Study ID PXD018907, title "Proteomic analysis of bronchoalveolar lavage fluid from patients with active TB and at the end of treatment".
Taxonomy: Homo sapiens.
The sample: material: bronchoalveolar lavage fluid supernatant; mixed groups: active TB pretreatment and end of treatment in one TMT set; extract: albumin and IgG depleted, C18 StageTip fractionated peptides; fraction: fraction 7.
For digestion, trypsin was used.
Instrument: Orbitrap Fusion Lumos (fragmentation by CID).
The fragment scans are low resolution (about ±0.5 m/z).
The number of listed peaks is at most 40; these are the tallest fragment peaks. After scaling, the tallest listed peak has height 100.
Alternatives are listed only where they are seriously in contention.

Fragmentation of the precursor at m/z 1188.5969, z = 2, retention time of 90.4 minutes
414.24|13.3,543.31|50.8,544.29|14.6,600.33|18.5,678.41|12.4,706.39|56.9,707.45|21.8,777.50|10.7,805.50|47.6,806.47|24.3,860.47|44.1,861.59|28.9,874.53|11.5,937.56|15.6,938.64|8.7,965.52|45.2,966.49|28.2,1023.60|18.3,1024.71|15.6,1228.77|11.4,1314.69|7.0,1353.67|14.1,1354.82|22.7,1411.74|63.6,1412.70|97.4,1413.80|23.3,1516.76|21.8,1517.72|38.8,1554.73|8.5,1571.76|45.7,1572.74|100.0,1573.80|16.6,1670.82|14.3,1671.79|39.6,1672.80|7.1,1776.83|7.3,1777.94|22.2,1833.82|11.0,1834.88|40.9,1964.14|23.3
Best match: [+229.1629]-ALEYVC[+57.0215]PSGFYPYPVQTR
Assignment confidence: 0.99
Molecular formula: C108[13C]4H163N24[15N]O30S | Calculated mass: 2375.1823 Da | Mass error: -1.3 ppm | Share of listed intensity explained: 57% | Backbone bonds with an ion: 9 of 17 | Source protein: Complement factor B (CFB, P00751) | Residues: 57-74 | Precursor neutral mass: 2375.179 Da | Residues whose order the peaks leave open: A1-L2, S8-F10, P12-Y13, P14-R18
Annotated peaks:
414.24|13.3 "b2",543.31|50.8 "b3",544.29|14.6 "b3 iso1",600.33|18.5 "y5",678.41|12.4 "a4",706.39|56.9 "b4",707.45|21.8 "b4 iso1",777.50|10.7 "a5",805.50|47.6 "b5",806.47|24.3 "b5 iso1",860.47|44.1 "y7",861.59|28.9 "y7 iso1",874.53|11.5 "unknown",937.56|15.6 "a6",938.64|8.7 "unknown",965.52|45.2 "b6",966.49|28.2 "b6 iso1",1023.60|18.3 "y8",1024.71|15.6 "unknown",1228.77|11.4 "unknown",1314.69|7.0 "y11",1353.67|14.1 "b10",1354.82|22.7 "unknown",1411.74|63.6 "y12",1412.70|97.4 "unknown",1413.80|23.3 "unknown",1516.76|21.8 "b11",1517.72|38.8 "unknown",1554.73|8.5 "y13-NH3",1571.76|45.7 "y13",1572.74|100.0 "unknown",1573.80|16.6 "unknown",1670.82|14.3 "y14",1671.79|39.6 "unknown",1672.80|7.1 "unknown",1776.83|7.3 "b13",1777.94|22.2 "unknown",1833.82|11.0 "y15",1834.88|40.9 "unknown",1964.14|23.3 "unknown"